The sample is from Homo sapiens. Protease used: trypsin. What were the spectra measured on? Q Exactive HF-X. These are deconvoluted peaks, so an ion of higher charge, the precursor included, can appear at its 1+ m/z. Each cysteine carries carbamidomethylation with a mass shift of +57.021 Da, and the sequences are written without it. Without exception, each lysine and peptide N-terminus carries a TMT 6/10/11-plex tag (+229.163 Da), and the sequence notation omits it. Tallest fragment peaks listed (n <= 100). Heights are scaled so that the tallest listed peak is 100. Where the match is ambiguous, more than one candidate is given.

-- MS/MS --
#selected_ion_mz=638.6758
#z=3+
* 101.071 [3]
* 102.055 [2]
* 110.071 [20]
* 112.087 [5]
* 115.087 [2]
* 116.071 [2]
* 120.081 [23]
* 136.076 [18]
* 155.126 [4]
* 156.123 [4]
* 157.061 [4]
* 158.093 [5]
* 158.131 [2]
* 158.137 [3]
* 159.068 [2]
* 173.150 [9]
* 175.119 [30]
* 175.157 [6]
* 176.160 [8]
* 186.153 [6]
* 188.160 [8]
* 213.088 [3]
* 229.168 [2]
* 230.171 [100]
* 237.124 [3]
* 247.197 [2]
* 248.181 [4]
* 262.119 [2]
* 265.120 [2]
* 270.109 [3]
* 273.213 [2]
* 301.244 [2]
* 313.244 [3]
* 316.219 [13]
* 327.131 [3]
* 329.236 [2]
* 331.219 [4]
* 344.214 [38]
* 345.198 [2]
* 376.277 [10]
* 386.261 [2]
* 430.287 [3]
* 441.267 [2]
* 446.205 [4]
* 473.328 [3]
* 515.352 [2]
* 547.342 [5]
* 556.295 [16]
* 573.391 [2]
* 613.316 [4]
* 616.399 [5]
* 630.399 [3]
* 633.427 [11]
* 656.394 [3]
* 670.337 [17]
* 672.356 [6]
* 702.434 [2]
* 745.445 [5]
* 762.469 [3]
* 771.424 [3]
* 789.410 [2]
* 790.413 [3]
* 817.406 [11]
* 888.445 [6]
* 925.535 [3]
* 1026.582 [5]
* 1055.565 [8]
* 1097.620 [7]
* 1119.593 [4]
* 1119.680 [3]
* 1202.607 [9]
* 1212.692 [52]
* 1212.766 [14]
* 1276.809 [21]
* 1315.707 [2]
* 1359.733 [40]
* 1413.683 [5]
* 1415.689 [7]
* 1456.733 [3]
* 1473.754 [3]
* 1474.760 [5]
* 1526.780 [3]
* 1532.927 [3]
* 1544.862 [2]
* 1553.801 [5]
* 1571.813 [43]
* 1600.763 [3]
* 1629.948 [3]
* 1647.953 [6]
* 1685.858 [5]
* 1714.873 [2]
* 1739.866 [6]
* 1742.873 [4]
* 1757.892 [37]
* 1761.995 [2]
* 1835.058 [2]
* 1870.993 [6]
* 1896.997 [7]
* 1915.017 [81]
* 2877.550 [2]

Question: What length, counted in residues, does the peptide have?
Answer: Length: 13 residues.

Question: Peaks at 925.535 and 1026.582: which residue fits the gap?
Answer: Difference 101.047, in line with threonine (T) (residue mass 101.048).

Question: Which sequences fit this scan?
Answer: NPDGGFATYETKR 99%

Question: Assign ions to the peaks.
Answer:
175.119,y_1
633.427,y_3
762.469,y_4
925.535,y_5
1026.582,y_6
1097.620,y_7
1473.754,y_11
344.214,b_1
441.267,b_2
556.295,b_3
613.316,b_4
670.337,b_5
817.406,b_6
888.445,b_7
158.093,y_1-NH3
515.352,y_2-NH3
616.399,y_3-NH3
745.445,y_4-NH3
1456.733,y_11-NH3
316.219,a_1
789.410,a_6
262.119,int. GGF
270.109,int. PDG
327.131,int. PDGG
102.055,immonium E
112.087,immonium R-NH3
120.081,immonium F
136.076,immonium Y
230.171,cleaved tag

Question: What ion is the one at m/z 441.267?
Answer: m/z 441.267 is assigned as b_2, that is, the first 2 residues (NP), charge 1+.

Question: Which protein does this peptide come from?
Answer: Lanosterol synthase (LSS, P48449), residues 495 to 507.

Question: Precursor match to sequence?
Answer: Theoretical m/z = 638.6756, thus error = +0.4 ppm.